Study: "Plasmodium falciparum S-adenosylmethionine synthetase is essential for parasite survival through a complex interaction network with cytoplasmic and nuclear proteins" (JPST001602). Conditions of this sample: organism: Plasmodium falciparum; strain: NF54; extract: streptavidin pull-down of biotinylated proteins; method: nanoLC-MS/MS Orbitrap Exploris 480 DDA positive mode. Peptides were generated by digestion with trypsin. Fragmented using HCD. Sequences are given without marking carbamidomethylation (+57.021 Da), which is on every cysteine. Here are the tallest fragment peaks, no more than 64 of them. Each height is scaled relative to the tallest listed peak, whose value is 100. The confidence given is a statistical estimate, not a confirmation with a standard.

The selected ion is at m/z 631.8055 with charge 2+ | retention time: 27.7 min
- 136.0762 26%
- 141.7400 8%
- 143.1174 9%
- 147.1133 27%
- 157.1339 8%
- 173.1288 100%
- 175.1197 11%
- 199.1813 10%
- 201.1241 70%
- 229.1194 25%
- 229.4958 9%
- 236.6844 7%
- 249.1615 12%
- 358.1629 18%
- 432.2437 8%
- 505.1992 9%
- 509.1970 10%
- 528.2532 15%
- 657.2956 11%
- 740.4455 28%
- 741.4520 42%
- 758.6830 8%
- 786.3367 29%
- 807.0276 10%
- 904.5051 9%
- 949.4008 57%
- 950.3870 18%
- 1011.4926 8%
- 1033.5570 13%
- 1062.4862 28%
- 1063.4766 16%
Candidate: SLLYEESYMK (99%)
Precursor mass error: +5.1 ppm | Matched intensity: 55% | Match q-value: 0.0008 | Residues the ladder does not order: S1-L2, S7-M9
Peak identities: 136.08 imm Y, 147.11 y1, 173.13 a2, 201.12 b2, 528.25 y4, 657.30 y5, 786.34 y6, 949.40 y7, 1062.49 y8